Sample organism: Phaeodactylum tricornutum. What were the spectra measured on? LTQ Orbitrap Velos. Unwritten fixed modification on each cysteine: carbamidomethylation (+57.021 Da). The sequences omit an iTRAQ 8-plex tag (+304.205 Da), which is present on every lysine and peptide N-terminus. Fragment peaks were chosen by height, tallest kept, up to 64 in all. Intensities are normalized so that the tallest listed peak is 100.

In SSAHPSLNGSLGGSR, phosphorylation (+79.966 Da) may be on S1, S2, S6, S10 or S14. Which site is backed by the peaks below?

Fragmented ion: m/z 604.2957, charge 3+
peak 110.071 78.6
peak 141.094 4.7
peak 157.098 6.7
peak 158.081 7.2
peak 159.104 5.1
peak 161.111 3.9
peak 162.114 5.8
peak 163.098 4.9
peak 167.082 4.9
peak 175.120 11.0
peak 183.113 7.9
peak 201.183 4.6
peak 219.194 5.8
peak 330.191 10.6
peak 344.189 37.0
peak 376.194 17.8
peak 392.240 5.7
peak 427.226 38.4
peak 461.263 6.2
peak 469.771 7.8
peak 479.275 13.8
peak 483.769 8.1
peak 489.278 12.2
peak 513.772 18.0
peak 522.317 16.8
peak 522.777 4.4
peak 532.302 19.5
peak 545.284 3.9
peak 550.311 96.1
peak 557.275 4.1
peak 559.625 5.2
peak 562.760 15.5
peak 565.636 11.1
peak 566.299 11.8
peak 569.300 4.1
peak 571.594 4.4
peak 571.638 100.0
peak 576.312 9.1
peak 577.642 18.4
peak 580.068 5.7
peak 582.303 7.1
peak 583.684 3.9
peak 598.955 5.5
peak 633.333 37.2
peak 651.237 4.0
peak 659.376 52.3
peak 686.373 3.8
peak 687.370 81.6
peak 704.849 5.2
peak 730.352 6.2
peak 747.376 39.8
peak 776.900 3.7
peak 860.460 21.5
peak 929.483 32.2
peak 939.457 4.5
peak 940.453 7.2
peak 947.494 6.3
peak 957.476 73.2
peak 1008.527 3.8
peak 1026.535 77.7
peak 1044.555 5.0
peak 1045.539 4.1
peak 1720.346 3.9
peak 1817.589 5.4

Fits S6, not S2: b4^2 at 344.189, b3 at 550.311 and b4 at 687.370. y7 at 633.333, y8 at 747.376 and y9 at 860.460 can be matched with the modification on S6, but not with it on S10. Modification at S6 explains b4^2 at 344.189, b3 at 550.311 and b4 at 687.370; modification at S1 does not. The site turns out to be S6: SSAHPS(ph)LNGSLGGSR.

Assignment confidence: 99%
Fragment annotation: Imm-H 110.07; y1 175.12; b4^2 344.19; y4 376.19; b1 392.24; b6-H3PO4^2 427.23; b2-H2O 461.26; b2 479.28; b7-H3PO4^2 483.77; y5 489.28; y11-H3PO4^2 513.77; a3 522.32; b3-H2O 532.30; b3 550.31; y11^2 562.76; b9-H3PO4^2 569.30; precursor-H3PO4^3 571.64; y6 576.31; y12-H3PO4^2 582.30; y7 633.33; a4 659.38; b4 687.37; y8-NH3 730.35; y8 747.38; y9 860.46; y10-H3PO4 929.48; y11-H3PO4 1026.54